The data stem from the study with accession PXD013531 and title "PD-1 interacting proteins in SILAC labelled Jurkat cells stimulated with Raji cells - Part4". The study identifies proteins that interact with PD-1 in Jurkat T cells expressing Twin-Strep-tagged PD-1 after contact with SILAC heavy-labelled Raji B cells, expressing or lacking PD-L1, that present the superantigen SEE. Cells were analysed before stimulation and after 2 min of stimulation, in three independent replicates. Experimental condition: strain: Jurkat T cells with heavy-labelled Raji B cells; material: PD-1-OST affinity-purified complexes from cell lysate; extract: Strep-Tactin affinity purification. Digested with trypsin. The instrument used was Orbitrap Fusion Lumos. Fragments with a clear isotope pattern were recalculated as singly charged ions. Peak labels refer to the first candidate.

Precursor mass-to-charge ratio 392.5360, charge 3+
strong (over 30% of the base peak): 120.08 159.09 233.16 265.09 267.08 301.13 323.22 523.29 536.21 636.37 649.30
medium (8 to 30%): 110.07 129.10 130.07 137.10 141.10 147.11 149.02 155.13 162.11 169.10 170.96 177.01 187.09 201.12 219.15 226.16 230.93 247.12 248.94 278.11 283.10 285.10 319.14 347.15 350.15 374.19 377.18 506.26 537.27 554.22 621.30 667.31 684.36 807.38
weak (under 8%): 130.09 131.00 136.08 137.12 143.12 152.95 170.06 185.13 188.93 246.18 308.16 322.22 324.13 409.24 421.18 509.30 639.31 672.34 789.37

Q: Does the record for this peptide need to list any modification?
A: Yes, it bears a heavy SILAC label on K10.

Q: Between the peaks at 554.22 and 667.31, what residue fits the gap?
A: Delta = 113.09; match: leucine or isoleucine (L/I) (residue mass 113.08).

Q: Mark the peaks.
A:
ion	m/z
imm. W	159.09
b5-18	536.21
y3	323.22
b6-18	649.30
y1	155.13
b5	554.22
y2	226.16
b6	667.31
y3^2	162.11
b3-18	350.15
imm. H	110.07
b4-18	421.18
y1-18	137.12
a6	639.31
internal HAD	324.13
y4	509.30

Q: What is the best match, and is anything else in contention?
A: ETHADLWPAK(+8.01)
Estimated confidence: 99%

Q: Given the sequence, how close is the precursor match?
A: The error is 0.0 ppm, given a calculated m/z of 392.5360.

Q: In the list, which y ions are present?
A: y1, y2, y3 and y4.

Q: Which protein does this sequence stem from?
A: Coatomer subunit beta' (COPB2, P35606), residues 813 to 822.